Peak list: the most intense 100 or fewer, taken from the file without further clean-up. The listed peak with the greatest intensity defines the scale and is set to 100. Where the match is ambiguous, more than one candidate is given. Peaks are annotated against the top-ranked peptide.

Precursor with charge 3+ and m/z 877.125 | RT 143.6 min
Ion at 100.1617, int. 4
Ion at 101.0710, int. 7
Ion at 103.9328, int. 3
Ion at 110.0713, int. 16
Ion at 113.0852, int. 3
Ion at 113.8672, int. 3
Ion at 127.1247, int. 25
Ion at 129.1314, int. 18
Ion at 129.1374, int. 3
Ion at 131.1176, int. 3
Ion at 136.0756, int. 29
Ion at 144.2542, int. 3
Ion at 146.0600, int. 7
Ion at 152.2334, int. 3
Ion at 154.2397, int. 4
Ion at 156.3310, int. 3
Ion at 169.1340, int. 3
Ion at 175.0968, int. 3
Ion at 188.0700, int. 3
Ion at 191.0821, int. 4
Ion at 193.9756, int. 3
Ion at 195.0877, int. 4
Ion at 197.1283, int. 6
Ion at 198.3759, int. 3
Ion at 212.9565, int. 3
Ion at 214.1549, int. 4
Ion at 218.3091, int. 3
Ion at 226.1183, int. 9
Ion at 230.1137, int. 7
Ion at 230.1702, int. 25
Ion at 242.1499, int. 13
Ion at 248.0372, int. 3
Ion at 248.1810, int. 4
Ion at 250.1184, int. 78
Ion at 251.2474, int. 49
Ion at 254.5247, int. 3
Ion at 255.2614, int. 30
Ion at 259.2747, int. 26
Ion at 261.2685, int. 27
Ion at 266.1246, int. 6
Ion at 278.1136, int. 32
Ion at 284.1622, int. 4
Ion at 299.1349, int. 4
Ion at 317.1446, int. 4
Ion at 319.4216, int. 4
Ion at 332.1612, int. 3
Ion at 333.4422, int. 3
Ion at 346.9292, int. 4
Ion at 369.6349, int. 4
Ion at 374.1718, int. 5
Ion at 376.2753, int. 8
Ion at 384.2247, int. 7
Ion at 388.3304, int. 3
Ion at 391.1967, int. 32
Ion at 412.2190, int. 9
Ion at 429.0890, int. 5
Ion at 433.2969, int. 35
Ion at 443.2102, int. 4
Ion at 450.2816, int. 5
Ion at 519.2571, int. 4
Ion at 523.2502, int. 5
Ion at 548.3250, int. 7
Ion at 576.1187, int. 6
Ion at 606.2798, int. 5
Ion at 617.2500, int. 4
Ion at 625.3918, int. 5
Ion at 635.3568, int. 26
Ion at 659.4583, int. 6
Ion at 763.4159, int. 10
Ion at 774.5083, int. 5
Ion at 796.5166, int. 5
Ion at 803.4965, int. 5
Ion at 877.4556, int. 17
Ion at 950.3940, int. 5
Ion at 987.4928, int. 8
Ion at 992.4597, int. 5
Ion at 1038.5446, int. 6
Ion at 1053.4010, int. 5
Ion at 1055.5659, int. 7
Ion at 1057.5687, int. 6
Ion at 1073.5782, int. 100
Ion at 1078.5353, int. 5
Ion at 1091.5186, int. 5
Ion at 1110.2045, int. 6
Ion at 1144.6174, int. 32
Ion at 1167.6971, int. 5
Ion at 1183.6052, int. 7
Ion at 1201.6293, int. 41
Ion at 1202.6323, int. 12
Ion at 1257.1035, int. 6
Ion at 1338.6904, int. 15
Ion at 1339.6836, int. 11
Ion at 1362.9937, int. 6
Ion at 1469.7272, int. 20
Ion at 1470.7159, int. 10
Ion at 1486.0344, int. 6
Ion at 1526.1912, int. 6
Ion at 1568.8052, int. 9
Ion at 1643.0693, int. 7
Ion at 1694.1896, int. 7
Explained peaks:
- y1 +K(+229.16), 376.2753
- y2 +G, 433.2969
- y3 +D, 548.3250
- y4 +S, 635.3568
- y5 +Q, 763.4159
- y8 +PVN, 1073.5782
- y9 +A, 1144.6174
- y10 +G, 1201.6293
- y11 +H, 1338.6904
- y12 +M, 1469.7272
- y13 +V, 1568.8052
- b2 +NY, 278.1136
- b3 +L, 391.1967
- b4 +Q, 519.2571
- y8-H2O, 1055.5659
- b3-NH3, 374.1718
- a2, 250.1184
- internal PV-CO, 169.1340
- internal HG, 195.0877
- internal PV, 197.1283
- internal LQ-CO, 214.1549
- internal GAP, 226.1183
- internal TQ, 230.1137
- internal LQ, 242.1499
- internal HGA, 266.1246
- internal TQS-H2O, 299.1349
- internal TQS, 317.1446
- immonium Q, 101.0710
- immonium H, 110.0713
- immonium Y, 136.0756
- whole tag, 230.1702
- tag reporter, 127.1247
- tag reporter, 129.1314
- tag reporter, 129.1374
- y10 M+1, 1202.6323
- y11 M+1, 1339.6836
Sequences that fit:
1) NYLQITQSLVMHGAPVNQSDGK(+229.16)	0.99
Modified residues: a TMT 6/10/11-plex tag on K22
Chemical formula: C111[13C]4H186N31[15N]O36S
Matched intensity: 61%
Cleavages seen: 14 of 21
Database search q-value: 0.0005
Source protein: Uncharacterized protein (MGAL_10B005399, A0A8B6FD06)
Residues: 277-298
Taxon: Mytilus galloprovincialis

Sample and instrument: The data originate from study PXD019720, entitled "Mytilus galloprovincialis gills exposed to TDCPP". Taxonomy: Mytilus galloprovincialis. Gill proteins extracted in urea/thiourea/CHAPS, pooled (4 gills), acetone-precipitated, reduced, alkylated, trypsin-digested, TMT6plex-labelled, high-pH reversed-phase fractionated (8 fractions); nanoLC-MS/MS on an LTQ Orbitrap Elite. Digestion enzyme: trypsin. The mass spectrometer used for acquisition was LTQ Orbitrap Elite.